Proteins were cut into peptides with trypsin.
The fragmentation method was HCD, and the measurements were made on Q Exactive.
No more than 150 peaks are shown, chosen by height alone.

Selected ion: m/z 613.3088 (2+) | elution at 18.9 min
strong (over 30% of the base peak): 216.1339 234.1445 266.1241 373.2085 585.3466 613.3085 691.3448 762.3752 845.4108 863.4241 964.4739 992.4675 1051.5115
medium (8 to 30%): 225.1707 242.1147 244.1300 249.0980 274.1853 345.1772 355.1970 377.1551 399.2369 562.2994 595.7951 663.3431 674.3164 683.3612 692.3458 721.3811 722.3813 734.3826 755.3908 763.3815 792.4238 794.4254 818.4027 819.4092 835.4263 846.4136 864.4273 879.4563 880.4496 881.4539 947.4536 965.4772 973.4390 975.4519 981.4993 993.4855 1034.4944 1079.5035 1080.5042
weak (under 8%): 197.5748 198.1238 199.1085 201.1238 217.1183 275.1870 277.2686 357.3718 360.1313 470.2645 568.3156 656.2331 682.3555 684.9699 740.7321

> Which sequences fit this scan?
#1 RLEYEATESK, probability 99%

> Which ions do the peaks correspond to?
[(216.1339, "y2-H2O"), (217.1183, "y2-NH3"), (234.1445, "y2"), (345.1772, "y3-H2O"), (399.2369, "b3"), (562.2994, "b4"), (613.3085, "parent++"), (663.3431, "a5"), (674.3164, "b5-NH3"), (691.3448, "b5"), (692.3458, "b5 isotope"), (734.3826, "a6"), (762.3752, "b6"), (763.3815, "b6 isotope"), (835.4263, "a7"), (845.4108, "b7-H2O"), (846.4136, "b7-H2O isotope"), (863.4241, "b7"), (864.4273, "b7 isotope"), (964.4739, "a8"), (965.4772, "a8 isotope"), (975.4519, "b8-NH3"), (992.4675, "b8"), (1051.5115, "y9-H2O"), (1079.5035, "b9"), (1080.5042, "b9 isotope")]

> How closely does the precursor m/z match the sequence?
The expected m/z is 613.3066, making the error +3.6 ppm.